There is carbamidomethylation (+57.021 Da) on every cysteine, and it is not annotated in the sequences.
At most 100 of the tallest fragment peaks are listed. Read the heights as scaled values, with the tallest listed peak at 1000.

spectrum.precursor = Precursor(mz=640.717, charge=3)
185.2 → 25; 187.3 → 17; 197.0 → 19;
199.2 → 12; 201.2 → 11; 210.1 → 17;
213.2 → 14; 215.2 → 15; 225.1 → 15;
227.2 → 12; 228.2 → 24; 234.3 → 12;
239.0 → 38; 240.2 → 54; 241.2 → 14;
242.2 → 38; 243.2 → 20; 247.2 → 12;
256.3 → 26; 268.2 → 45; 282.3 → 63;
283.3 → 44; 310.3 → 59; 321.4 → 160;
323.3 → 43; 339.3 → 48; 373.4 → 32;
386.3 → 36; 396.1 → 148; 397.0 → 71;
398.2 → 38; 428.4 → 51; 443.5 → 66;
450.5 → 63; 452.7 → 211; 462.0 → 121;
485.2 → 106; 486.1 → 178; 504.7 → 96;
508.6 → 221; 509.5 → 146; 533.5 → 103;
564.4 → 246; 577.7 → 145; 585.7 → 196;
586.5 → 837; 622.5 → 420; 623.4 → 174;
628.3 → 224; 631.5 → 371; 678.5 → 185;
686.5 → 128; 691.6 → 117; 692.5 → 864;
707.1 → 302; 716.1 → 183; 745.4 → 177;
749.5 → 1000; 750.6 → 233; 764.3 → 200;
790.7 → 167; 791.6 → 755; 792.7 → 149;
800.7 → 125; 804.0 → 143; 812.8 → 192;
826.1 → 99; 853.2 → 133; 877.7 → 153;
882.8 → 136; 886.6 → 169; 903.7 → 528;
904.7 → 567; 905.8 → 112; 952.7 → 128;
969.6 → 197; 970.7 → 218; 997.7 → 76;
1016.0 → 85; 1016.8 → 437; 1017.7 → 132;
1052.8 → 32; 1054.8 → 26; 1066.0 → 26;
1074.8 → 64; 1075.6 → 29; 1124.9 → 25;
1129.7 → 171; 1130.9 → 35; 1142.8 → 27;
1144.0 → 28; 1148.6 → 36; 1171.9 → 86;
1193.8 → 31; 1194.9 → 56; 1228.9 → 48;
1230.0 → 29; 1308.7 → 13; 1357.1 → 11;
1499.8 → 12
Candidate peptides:
1. R(+10)LLDLGAPGIIVQNEK(+8)R(+10) (99%)
Measured neutral mass: 1919.129 Da
Residues whose order the peaks leave open: L2-D4, L5-G6
Peak labels: 185.2 is y1; 321.4 is y2; 450.5 is y3; 564.4 is y4; 692.5 is y5; 791.6 is y6; 904.7 is y7; 1074.8 is y9; 1171.9 is y10; 586.5 is y10^2+; 707.1 is y13^2+; 877.7 is y16^2+; 585.7 is y16^3+; 508.6 is b4; 678.5 is b6; 749.5 is b7; 903.7 is b9; 452.7 is b9^2+; 1016.8 is b10; 1129.7 is b11; 1228.9 is b12; 800.7 is b15^2+; 443.5 is b9-18^2+; 886.6 is y7-18 or b9-17; 750.6 is b7 isotope; 792.7 is y6 isotope; 905.8 is y7 isotope; 1075.6 is y9 isotope; 1130.9 is b11 isotope; 1230.0 is b12 isotope

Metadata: The sample analysed here came from Staphylococcus aureus subsp. aureus str. Newman. Sample details: strain: Newman; material: cells; medium: chemically defined medium without methionine; treatment: methionine addition after methionine deprivation; dose: 10 mM methionine. Peptides were generated by digestion with trypsin. Expect fragment mass errors of up to 0.5 m/z.